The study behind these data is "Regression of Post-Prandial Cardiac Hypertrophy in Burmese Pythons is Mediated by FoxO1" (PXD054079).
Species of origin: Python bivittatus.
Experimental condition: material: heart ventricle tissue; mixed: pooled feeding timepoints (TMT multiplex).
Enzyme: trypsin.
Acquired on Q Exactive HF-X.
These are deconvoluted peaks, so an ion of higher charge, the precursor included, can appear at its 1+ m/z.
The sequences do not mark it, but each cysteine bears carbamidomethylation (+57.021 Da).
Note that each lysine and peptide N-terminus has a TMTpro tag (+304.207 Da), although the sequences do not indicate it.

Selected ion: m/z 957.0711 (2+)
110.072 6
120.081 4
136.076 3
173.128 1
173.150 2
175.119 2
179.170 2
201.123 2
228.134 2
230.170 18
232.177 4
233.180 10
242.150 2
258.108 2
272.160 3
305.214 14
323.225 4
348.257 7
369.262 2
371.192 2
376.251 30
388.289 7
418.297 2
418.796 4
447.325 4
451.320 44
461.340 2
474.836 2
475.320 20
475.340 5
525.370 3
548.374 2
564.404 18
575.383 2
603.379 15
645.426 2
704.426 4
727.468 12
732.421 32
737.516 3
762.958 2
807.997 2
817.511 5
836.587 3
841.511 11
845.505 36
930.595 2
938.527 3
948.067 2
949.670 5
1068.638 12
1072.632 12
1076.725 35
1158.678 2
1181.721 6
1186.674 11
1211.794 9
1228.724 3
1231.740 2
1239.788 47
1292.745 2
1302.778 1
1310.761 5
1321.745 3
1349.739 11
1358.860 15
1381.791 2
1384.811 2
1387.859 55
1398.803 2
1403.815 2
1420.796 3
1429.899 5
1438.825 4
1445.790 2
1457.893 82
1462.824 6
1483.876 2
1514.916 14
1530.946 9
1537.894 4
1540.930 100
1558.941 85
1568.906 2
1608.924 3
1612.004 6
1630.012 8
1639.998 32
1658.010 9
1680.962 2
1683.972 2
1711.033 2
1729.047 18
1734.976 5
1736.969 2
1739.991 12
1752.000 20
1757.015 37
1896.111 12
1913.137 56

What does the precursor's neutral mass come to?
Multiplying (m/z − 1.00728) by 2 gives a neutral mass of 1912.128 Da.

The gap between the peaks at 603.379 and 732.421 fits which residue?
Spacing 129.042 -> glutamate (E), residue mass 129.043.

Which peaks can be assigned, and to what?
451.320	y1
564.404	y2
727.468	y3
841.511	y4
1068.638	y6
1181.721	y7
1310.761	y8
1438.825	y9
1537.894	y10
376.251	b1
475.320	b2
603.379	b3
732.421	b4
845.505	b5
1072.632	b7
1186.674	b8
1349.739	b9
1462.824	b10
938.527	y5-NH3
1292.745	y8-H2O
1445.790	b10-NH3
348.257	a1
447.325	a2
575.383	a3
704.426	a4
817.511	a5
1158.678	a8
1321.745	a9
948.067	prec-H2O^2
1913.137	prec
371.192	QEL internal
136.076	imm. Y
305.214	intact tag

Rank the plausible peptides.
AVQELINNYLK, 99%